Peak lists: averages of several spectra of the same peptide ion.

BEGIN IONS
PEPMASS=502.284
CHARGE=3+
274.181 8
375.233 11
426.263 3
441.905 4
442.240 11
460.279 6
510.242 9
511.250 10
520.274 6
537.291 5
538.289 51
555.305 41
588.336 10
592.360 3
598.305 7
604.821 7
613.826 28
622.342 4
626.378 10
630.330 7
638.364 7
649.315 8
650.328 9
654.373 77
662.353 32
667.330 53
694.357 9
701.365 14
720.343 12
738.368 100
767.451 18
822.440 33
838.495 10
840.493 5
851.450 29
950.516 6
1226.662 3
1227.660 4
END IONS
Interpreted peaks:
mz,ion
274.18,y2
375.23,y3
538.29,y4
667.33,y5
738.37,y6
851.45,y7
950.52,y8
426.26,b4
555.31,b5
654.37,b6
767.45,b7
838.50,b8
520.27,y4-H2O
649.32,y5-H2O
630.33,y11-H2O++
537.29,b5-H2O
626.38,a6
Proposed peptides:
- KVTPEVIAEYTVR, moderate
- KVTPEVIAQ[Deamidated]YTVR, very low

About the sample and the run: This sample is of Zea mays origin. The technique used to fragment the peptides was CID.